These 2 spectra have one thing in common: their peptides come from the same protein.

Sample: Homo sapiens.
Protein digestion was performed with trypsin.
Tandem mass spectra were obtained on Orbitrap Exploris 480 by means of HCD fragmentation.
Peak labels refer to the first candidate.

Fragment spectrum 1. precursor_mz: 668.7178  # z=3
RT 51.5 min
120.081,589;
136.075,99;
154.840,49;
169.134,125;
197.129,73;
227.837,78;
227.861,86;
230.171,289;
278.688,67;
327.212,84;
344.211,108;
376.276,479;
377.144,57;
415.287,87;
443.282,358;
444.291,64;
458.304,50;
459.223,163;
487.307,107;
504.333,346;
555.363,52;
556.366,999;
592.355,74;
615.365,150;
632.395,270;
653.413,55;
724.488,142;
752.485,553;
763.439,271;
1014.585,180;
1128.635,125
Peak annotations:
376.28,y1
504.33,y2
632.40,y3
763.44,y4
344.21,b1
443.28,b2
556.37,b3
653.41,b4
752.49,b5
1014.59,b7
1128.64,b8
487.31,y2-NH3
615.37,y3-NH3
415.29,a2
724.49,a5
169.13,PV-CO internal
197.13,PV internal
377.14,FDN internal
459.22,PVFD internal
120.08,Imm-F
230.17,cleaved tag
Match: [TMT6plex]-NVLPVFDNLMQQK[TMT6plex]
Confidence: near certain

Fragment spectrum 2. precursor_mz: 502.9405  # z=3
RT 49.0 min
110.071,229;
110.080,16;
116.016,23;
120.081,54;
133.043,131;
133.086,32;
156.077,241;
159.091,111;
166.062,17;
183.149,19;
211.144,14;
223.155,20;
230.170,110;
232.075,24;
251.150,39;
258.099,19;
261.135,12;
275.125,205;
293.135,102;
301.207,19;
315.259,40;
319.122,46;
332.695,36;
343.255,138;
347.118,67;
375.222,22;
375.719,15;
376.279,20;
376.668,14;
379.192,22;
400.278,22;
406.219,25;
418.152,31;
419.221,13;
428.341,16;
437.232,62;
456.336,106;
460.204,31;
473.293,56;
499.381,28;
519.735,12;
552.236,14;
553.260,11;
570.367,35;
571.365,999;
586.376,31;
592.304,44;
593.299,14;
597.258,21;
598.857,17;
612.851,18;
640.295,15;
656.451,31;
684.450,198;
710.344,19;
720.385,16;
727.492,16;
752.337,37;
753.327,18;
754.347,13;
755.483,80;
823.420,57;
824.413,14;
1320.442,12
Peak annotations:
156.08,y1
293.14,y2
406.22,y3
592.30,y4
752.34,y5
376.67,y5(2+)
343.26,b1
456.34,b2
571.37,b3
684.45,b4
755.48,b5
275.13,y2-H2O
315.26,a1
428.34,a2
656.45,a4
727.49,a5
223.16,IH-CO internal
232.08,AC[Carbamidomethyl] internal
251.15,IH internal
319.12,C[Carbamidomethyl]W-CO internal
347.12,C[Carbamidomethyl]W internal
418.15,AC[Carbamidomethyl]W internal
437.23,WIH internal
460.20,C[Carbamidomethyl]WI internal
597.26,C[Carbamidomethyl]WIH internal
110.07,Imm-H
133.04,Imm-C(cam)
159.09,Imm-W
230.17,cleaved tag
Match: [TMT6plex]-LLDIAC[Carbamidomethyl]WIHH
Confidence: near certain

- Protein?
  Cathepsin D (CTSD, P07339).

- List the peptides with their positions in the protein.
  LLDIACWIHH (112-121), NVLPVFDNLMQQK (210-222).

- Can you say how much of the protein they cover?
  Sequence coverage is 6% (23 of 412 residues).